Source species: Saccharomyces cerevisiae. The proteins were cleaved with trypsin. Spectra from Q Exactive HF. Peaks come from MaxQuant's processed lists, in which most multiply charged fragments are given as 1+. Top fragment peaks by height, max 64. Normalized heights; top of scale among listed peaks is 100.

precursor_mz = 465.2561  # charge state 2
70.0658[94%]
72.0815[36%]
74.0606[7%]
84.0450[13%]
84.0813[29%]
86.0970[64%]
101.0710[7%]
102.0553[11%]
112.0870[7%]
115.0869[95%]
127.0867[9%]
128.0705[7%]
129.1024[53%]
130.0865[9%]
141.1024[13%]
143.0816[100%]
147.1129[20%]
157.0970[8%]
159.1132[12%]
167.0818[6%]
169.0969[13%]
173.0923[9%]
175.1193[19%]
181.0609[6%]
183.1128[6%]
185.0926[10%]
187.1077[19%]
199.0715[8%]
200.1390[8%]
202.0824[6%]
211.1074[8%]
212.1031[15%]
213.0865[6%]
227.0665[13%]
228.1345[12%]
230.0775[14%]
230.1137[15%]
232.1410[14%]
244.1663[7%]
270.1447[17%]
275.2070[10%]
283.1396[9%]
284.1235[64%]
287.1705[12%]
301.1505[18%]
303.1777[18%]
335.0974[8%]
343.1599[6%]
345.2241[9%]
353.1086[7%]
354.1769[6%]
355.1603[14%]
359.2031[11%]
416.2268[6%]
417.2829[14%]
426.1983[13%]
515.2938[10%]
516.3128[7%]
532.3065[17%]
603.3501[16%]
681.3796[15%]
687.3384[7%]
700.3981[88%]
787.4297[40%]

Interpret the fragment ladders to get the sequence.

The 2+ precursor ion, m/z 465.2561, has neutral mass 928.498 Da.

Here is the y series, read from the C-terminus and starting from water plus a proton (19.018):
y1 147.1129: +128.0951 = K
y2 275.2070: +128.0941 = K
y4 417.2829: +142.0759 = maybe A + A
y5 532.3065: +115.0236 = D
y6 603.3501: +71.0436 = A
y7 700.3981: +97.0480 = P
y8 787.4297: +87.0316 = S
From the final y ion to the full peptide (MH+): 142.08 = maybe A + A

For the b series, read from the N-terminus and start from a proton (1.007):
b 143.0816: +142.0743 = maybe A + A
b 230.1137: +87.0321 = S

Combined: <142.0743>SPAD<142.0759>KK. These steps give only the mass of each gap.

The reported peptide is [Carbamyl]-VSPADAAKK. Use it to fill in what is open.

142.0743 = [Carbamyl]-V (calculated 142.074)
142.0759 = AA (calculated 142.074)
Its calculated mass is 928.498 Da, and the precursor gives 928.498.

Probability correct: 85%
Labelled peaks: y1 147.1129; y2 275.2070; y4 417.2829; y5 532.3065; y6 603.3501; y7 700.3981; y8 787.4297; b1 143.0816; b2 230.1137; y1-H2O 129.1024; y1-NH3 130.0865; b2-H2O 212.1031; a1 115.0869; internal PA-CO 141.1024; internal SP-CO 157.0970; internal SP-H2O 167.0818; internal PA 169.0969; internal SP 185.0926; internal AK 200.1390; internal PAD 284.1235; internal PADA 355.1603; internal PADAA 426.1983; P immonium 70.0658; V immonium 72.0815; K-NH3 immonium 84.0813